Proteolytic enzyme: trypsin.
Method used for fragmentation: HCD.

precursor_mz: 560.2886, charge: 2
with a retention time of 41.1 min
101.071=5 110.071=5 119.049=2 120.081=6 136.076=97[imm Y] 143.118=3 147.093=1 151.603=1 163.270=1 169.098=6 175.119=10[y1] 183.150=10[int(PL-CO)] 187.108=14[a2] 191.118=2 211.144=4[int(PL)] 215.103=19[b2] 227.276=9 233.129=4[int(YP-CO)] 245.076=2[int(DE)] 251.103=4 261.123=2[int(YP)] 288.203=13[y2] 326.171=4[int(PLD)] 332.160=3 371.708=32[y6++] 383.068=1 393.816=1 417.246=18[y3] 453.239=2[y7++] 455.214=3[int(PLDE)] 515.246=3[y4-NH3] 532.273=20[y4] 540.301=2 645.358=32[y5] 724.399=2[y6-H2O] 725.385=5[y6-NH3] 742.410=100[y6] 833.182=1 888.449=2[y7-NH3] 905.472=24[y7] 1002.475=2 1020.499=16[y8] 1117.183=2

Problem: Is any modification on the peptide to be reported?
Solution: Negative.

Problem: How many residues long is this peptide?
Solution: The peptide has 9 residues.

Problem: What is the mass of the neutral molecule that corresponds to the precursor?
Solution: Applying (m/z − 1.00728) × 2 yields 1118.563 Da.

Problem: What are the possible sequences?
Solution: VDYPLDELR, high, 99%

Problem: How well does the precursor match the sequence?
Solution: The calculated value is m/z 560.2877, and the resulting error is +1.7 ppm.

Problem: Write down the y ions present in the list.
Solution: y1, y2, y3, y4, y5, y6, y7 and y8.